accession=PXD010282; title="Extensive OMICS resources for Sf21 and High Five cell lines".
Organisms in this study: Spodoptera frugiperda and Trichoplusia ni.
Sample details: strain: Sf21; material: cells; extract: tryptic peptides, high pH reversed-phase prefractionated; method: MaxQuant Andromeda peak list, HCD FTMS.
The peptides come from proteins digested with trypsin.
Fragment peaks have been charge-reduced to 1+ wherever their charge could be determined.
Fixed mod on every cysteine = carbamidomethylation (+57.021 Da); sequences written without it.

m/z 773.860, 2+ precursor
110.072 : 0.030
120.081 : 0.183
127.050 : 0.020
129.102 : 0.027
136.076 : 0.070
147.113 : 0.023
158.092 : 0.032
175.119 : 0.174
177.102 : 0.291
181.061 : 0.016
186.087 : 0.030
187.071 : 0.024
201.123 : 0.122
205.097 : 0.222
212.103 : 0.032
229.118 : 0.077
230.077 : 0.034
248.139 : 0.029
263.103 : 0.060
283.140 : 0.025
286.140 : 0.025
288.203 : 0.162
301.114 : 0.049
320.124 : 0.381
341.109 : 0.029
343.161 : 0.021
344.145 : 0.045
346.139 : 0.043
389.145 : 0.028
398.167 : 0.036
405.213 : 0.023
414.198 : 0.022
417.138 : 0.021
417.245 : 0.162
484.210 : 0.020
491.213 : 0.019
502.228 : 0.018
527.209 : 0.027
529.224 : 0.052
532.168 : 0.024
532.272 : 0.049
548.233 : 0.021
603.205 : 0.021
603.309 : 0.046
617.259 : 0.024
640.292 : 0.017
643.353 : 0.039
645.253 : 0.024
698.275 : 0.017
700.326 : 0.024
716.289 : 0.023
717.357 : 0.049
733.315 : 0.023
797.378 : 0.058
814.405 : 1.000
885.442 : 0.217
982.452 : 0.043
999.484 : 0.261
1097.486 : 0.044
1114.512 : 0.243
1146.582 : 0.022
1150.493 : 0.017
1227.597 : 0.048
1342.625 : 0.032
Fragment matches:
175.119,y1
288.203,y2
417.245,y3
532.272,y4
603.309,y5
717.357,y6
814.405,y7
885.442,y8
999.484,y9
1114.512,y10
1227.597,y11
1342.625,y12
205.097,b2
320.124,b3
548.233,b5
733.315,b7
158.092,y1-NH3
700.326,y6-NH3
797.378,y7-NH3
982.452,y9-NH3
1097.486,y10-NH3
645.253,b6-NH3
716.289,b7-NH3
177.102,a2
186.087,internal-NA
187.071,internal-AD
201.123,internal-DL-CO
212.103,internal-PN
229.118,internal-DL
230.077,internal-DN
263.103,internal-FD
283.140,internal-NAP
301.114,internal-DNA
343.161,internal-LDN
344.145,internal-DLD
398.167,internal-DNAP
414.198,internal-LDNA
491.213,internal-FDLD
527.209,internal-PNADE
640.292,internal-PNADEL
120.081,imm(F)
Best match: GFDLDNAPNADELR
Chance of being right: 99%
Next best: none
Mods: none | Chemical formula: C65H99N19O25 | Calculated monoisotopic mass: 1545.7059 Da | Matched intensity: 87% | Cleavages seen: 12 of 13 | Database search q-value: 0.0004 | Precursor neutral mass: 1545.705 Da